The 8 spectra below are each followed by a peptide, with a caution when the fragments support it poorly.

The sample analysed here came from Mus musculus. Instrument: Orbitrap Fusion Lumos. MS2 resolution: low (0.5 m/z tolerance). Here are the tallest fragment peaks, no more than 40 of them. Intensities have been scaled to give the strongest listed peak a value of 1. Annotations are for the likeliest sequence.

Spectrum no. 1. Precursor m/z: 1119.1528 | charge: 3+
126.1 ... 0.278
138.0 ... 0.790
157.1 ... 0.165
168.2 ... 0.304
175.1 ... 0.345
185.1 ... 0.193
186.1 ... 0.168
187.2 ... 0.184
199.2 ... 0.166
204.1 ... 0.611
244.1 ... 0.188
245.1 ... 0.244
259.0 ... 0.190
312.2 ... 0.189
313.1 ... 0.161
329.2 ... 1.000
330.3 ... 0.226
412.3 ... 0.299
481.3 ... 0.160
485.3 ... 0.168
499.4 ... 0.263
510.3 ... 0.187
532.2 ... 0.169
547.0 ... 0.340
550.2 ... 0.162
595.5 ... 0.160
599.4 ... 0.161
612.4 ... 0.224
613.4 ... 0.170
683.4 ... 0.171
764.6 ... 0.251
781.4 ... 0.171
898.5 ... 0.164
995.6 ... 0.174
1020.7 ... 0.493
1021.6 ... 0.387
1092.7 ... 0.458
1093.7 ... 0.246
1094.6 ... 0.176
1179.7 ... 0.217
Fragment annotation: none made
Proposed sequence: unassigned
Measured neutral mass: 3354.437 Da

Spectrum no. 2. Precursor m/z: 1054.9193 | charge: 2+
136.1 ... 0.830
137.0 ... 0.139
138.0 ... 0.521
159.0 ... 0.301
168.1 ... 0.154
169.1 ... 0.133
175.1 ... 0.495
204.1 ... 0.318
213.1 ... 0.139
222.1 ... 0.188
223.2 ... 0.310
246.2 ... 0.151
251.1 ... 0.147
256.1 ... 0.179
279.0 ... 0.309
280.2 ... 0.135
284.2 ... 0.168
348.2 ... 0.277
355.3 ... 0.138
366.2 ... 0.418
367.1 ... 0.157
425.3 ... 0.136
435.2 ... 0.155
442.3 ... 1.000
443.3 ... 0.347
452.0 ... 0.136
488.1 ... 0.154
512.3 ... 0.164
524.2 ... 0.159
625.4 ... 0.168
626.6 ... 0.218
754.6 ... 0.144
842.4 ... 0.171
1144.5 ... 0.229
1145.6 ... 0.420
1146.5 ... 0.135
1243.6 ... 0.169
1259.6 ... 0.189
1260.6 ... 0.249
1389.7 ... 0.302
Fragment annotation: 175.1 y1; 246.2 y2; 442.3 y4; 159.0 b2; 524.2 b5; 425.3 y4-NH3; 625.4 y6-H3PO4; 754.6 y7-H3PO4; 1144.5 y11-H3PO4; 1259.6 y12-H3PO4; 136.1 imm. Y; 443.3 y4 isotope
Proposed sequence: ASYDSVEDSSESENS(ph)PVAR, high; ASYDSVEDSSES(ph)ENSPVAR, very low
PTMs: phosphorylation on S15
Molecular formula: C81H126N23O41P
Monoisotopic mass: 2107.8219 Da
Mass error: +1.0 ppm
Measured neutral mass: 2107.824 Da
Stretches of unproven order: A1-S2, Y3-S5, V6-S15, P16-V17

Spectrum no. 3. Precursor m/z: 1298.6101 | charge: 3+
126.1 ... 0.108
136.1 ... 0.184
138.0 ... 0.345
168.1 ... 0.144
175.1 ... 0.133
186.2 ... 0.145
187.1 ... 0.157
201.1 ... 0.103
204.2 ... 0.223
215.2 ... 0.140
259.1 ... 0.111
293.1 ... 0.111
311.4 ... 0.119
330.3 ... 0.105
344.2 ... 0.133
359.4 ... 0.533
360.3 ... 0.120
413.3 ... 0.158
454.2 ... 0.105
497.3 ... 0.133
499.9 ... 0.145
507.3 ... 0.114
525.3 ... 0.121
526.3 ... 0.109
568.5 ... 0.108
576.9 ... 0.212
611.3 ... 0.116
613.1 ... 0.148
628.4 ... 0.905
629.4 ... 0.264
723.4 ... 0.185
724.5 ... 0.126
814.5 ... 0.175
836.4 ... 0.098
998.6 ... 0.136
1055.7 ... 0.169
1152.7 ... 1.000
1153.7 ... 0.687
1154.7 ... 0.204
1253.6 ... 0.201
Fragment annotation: none made
Proposed sequence: unassigned
Measured neutral mass: 3892.808 Da

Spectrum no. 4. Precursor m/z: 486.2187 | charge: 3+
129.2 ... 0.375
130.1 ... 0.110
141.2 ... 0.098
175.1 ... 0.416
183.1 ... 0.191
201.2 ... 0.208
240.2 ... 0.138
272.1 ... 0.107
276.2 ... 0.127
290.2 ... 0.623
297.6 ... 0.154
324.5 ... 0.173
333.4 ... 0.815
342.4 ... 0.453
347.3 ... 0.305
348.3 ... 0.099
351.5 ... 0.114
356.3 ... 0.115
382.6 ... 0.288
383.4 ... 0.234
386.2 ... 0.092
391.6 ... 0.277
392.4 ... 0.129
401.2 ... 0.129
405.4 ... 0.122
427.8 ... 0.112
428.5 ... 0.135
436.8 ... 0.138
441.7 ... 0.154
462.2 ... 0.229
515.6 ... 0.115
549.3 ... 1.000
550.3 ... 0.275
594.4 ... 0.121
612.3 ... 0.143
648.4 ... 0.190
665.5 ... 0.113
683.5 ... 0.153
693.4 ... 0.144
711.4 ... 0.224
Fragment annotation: 175.1 y1; 290.2 y2; 462.2 y4; 549.3 y5; 648.4 y6; 405.4 b6 2+; 240.2 b2-H2O; 612.3 b5-H3PO4; 711.4 b6-H3PO4; 356.3 b6-H3PO4 2+; 386.2 a3; 272.1 y2-H2O or b4 2+; 550.3 y5 isotope
Proposed sequence: EKRES(ph)VVSGDDR, very high
PTMs: phosphorylation on S5
Molecular formula: C54H94N19O26P
Monoisotopic mass: 1455.6355 Da
Mass error: -0.8 ppm
Measured neutral mass: 1455.634 Da
Stretches of unproven order: E1-V6, G9-D10

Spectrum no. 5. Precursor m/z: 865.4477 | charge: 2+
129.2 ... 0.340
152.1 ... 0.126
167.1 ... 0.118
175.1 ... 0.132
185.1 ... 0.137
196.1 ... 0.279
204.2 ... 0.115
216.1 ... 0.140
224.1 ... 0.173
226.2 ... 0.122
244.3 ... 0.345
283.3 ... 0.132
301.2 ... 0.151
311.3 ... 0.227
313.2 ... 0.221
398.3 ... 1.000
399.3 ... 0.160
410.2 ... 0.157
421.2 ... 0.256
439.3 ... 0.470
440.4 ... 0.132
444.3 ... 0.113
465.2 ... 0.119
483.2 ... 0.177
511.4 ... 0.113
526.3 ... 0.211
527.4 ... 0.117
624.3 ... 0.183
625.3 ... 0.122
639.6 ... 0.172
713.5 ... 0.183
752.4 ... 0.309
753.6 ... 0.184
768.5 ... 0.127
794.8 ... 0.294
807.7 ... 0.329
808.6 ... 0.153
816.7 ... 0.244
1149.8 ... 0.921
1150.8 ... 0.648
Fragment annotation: 244.3 y2; 301.2 y3; 398.3 y4; 526.3 y5; 639.6 y6; 807.7 y8; 1149.8 y12; 129.2 y1-H2O; 226.2 y2-H2O; 283.3 y3-H2O; 483.2 b5-H3PO4; 816.7 parent-H3PO4 2+; 399.3 y4 isotope; 808.6 y8 isotope; 1150.8 y12 isotope
Proposed sequence: TS(ph)PSKPSSAPALKPGPK, moderate; TSPS(ph)KPSSAPALKPGPK, very low; T(ph)SPSKPSSAPALKPGPK, very low
Measured neutral mass: 1728.881 Da

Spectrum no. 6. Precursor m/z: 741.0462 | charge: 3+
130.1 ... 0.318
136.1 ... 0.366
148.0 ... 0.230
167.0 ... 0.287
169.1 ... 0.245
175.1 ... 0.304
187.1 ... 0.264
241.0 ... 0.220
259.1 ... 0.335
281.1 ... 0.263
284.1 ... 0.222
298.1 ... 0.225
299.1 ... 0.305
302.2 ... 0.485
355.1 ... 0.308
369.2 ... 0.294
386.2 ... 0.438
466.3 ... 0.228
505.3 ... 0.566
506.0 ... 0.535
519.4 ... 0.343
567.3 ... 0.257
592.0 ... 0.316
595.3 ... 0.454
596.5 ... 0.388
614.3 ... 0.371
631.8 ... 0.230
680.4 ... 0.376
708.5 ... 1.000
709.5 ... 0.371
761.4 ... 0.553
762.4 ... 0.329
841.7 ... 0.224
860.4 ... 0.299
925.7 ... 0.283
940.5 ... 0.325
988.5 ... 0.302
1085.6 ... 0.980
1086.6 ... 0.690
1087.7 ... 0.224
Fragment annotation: none made
Proposed sequence: unidentified
Measured neutral mass: 2220.117 Da

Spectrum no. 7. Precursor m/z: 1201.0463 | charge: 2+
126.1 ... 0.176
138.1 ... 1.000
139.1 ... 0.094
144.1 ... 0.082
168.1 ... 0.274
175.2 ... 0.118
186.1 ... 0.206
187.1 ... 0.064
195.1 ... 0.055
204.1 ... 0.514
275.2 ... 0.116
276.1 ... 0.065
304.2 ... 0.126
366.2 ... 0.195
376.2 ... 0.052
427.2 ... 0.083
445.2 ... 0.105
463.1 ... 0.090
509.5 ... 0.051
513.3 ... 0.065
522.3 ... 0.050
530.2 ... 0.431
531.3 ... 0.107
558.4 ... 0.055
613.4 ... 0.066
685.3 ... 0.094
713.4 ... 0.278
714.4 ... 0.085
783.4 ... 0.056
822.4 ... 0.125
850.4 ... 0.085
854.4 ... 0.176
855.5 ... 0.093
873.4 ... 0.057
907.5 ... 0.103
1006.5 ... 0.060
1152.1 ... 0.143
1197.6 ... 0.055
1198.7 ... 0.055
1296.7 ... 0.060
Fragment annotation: 175.2 y1; 304.2 y2; 530.2 y4; 275.2 b2; 376.2 b3; 463.1 b4; 713.4 b6; 850.4 b7; 907.5 b8; 1006.5 b9; 513.3 y4-NH3; 613.4 y5-H3PO4; 783.4 y7-H3PO4; 854.4 y8-H3PO4; 1197.6 y11-H3PO4; 1296.7 y12-H3PO4; 445.2 b4-H2O; 558.4 b5-H2O; 685.3 a6; 822.4 a7; 1152.1 parent-H3PO4 2+; 531.3 y4 isotope; 714.4 b6 isotope; 855.5 y8-H3PO4 isotope
Proposed sequence: (pyro)-QYTSIHHGVVEVDAAVT(ph)PEER at M+1, very high
PTMs: cyclisation to pyroglutamate on the N-terminus and phosphorylation on T17
Molecular formula: C101H155N28O38P
Monoisotopic mass: 2399.0795 Da
Measured neutral mass: 2400.078 Da (M+1 peak)
Stretches of unproven order: Q1-Y2, I5-H6, V10-T17, P18-E19

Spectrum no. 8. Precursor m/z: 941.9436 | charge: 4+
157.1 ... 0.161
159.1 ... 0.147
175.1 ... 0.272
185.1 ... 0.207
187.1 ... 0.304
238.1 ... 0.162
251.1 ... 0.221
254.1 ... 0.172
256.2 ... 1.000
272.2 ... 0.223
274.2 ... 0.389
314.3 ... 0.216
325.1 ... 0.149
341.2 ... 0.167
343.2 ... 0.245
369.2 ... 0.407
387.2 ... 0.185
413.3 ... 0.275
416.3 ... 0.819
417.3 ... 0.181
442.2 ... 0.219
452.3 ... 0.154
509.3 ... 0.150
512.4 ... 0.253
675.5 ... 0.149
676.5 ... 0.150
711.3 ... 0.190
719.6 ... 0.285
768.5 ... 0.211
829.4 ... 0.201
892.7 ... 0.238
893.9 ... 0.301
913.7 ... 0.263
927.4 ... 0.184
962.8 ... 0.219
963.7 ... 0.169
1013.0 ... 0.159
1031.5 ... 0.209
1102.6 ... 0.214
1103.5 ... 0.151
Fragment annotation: none made
Proposed sequence: no peptide assigned
Measured neutral mass: 3763.745 Da